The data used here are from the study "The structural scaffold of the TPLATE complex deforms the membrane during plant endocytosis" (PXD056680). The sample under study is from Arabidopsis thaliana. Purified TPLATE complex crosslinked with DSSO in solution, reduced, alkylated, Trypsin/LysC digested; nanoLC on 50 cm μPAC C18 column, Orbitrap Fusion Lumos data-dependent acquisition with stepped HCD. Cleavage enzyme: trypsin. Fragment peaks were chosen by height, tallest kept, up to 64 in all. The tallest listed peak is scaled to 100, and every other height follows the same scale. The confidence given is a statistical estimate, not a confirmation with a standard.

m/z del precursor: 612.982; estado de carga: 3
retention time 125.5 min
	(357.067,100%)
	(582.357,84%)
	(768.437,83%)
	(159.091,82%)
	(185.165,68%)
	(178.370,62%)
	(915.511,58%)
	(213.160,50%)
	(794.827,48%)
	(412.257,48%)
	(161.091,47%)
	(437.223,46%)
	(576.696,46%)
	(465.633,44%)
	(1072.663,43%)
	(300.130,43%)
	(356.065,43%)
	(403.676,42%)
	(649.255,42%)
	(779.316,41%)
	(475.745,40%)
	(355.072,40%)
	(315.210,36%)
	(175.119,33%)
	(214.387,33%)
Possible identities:
1) LVQAAVWFLGENANYAA | probable, 90%
Modifications: none
Molecular formula: C86H125N21O24
Calculated mass: 1835.9206 Da
Share of listed intensity explained: 43%
Cleavage: one end was not made by the enzyme
Stretches of unproven order: L1-V2, Q3-A4, A5-V6, L9-Y15
Peaks accounted for: y2+ at 161.091; b2+ at 213.160; b4+ at 412.257; b6+ at 582.357; b7+ at 768.437; b8+ at 915.511; a2+ at 185.165; internal-NAN at 300.130; imm(W) at 159.091